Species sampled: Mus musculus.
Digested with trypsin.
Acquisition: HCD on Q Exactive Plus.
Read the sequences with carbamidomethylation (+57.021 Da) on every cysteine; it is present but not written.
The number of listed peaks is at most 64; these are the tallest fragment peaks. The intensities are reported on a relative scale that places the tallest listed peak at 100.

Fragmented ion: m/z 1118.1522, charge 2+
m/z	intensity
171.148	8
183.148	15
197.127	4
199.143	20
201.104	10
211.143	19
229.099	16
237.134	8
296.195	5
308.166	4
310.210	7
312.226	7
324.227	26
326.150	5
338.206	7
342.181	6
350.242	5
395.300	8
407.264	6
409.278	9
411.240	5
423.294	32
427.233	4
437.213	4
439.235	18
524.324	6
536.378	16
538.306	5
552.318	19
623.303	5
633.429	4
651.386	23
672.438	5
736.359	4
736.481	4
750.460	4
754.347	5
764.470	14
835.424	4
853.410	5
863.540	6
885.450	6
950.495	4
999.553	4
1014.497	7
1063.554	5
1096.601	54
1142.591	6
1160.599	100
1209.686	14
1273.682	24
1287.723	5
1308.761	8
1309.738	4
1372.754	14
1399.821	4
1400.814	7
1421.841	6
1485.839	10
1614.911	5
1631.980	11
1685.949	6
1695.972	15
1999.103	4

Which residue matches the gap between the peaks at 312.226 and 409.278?
The match is proline (P): gap 97.052, residue mass 97.053.

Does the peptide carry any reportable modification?
Yes, namely oxidation on M17.

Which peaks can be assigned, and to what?
623.303 y5 | 754.347 y6 +M | 853.410 y7 +V | 1063.554 y9 +PI | 1160.599 y10 +P | 1273.682 y11 +L | 1372.754 y12 +V | 1485.839 y13 +L | 1695.972 y15 +PI | 199.143 b2 +VV | 312.226 b3 +L | 409.278 b4 +P | 750.460 b7 +MPI | 863.540 b8 +L | 999.553 y9-64 | 1096.601 y10-64 | 1142.591 y10-18 | 1209.686 y11-64 | 1308.761 y12-64 | 1421.841 y13-64 | 1631.980 y15-64 | 171.148 a2 | 310.210 int VLP | 324.227 int PIL | 326.150 int PMP | 342.181 int LPM | 407.264 int VLPP | 423.294 int PILV | 439.235 int LPMP | 536.378 int PILVL | 538.306 int PPIVM | 552.318 int PMPIL | 633.429 int PILVLP | 651.386 int PMPILV

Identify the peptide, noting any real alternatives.
VVLPMPILVLPPIVMSM(+15.99)LEK (0.98)

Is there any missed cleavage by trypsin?
Zero.

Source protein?
Sideroflexin-5 (Sfxn5, Q925N0), residues 259 to 278.

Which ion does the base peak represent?
What appears at m/z 1160.599 is y10, namely the last 10 residues (PPIVMSMLEK), charge 1+.

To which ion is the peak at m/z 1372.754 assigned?
m/z: 1372.754 | Ion: y12 | Description: the last 12 residues (VLPPIVMSMLEK), charge 1+